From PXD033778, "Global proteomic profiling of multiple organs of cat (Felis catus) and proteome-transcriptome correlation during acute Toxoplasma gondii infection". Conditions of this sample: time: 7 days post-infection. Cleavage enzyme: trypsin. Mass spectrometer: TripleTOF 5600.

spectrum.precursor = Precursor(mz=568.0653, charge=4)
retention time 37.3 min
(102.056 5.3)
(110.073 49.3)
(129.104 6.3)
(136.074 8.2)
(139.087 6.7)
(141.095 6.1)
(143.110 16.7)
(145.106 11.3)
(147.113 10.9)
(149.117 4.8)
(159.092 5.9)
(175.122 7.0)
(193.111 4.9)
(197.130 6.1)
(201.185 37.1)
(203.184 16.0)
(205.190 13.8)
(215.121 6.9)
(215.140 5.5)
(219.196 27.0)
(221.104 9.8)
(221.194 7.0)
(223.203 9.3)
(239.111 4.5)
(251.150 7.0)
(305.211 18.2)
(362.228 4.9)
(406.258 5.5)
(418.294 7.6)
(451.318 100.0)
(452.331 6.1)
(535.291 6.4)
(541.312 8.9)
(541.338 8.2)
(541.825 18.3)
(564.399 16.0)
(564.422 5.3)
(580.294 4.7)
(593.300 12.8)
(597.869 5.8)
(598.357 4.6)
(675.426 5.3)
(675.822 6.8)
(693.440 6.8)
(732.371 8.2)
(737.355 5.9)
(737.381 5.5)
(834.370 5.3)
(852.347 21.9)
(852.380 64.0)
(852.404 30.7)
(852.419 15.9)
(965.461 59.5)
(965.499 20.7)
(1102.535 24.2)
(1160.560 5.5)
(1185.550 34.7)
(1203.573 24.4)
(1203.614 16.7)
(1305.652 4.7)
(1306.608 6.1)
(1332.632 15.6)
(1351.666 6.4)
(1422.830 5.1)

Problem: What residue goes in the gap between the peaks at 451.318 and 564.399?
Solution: Peak-to-peak difference 113.081; matches leucine or isoleucine (L/I), residue mass 113.084.

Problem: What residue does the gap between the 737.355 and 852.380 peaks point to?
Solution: Delta = 115.025; match: aspartate (D) (residue mass 115.027).

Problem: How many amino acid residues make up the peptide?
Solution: A total of 14 residues.

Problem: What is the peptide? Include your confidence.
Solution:
- [+304.2054]-TESDDLHTFLLEIK[+304.2054] - 99%

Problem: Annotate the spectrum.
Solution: 451.32 = y1, 564.40 = y2, 693.44 = y3, 406.26 = b1, 535.29 = b2, 737.36 = b4, 852.38 = b5, 965.46 = b6, 1102.54 = b7, 1203.57 = b8, 675.82 = b9++, 732.37 = b10++, 675.43 = y3-H2O, 834.37 = b5-H2O, 1185.55 = b8-H2O, 1332.63 = b9-H2O, 221.10 = int(HT-H2O), 239.11 = int(HT), 251.15 = int(LH), 102.06 = imm E, 110.07 = imm H, 305.21 = tag ion

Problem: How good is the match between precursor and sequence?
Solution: Calculated m/z: 568.0688; error: -6.2 ppm.